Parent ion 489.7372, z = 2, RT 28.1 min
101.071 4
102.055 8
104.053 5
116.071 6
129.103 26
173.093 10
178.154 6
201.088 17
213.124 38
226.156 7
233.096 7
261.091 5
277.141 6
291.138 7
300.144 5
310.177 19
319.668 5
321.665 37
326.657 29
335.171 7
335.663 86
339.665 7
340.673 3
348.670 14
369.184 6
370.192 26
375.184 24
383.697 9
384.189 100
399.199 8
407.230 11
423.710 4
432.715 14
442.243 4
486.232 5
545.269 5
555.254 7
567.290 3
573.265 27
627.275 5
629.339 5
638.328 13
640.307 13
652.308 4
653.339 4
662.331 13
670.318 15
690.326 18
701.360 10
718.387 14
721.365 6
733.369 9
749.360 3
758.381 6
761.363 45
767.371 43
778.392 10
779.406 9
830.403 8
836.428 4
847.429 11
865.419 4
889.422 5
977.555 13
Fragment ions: Imm-Q 101.071; Imm-E 102.055; Imm-M 104.053; y2-17 201.088; a2 233.096; b2 261.091; a6 662.331; b6 690.326; y7-17 701.360; y7 718.387; a7 733.369; b7 761.363; y8-17 830.403; y8 847.429; b8 889.422
Putative peptide: MESRSVAQA
Probability: 99%
Runners-up: none
Modified residues: none | Calculated monoisotopic mass: 977.4600 Da | Explained intensity: 20% | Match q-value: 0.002 | Source protein: Zinc finger protein 283 (ZNF283, Q8N7M2) | Taxon: Homo sapiens | Order taken from the database: S3-V6

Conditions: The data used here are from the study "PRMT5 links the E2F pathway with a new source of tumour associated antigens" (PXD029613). The biological source of the sample is Homo sapiens. The sample: strain: HCT116; material: colon cancer cells. There was no protease digestion in this experiment. The mass spectrometer used for acquisition was Orbitrap Fusion Lumos.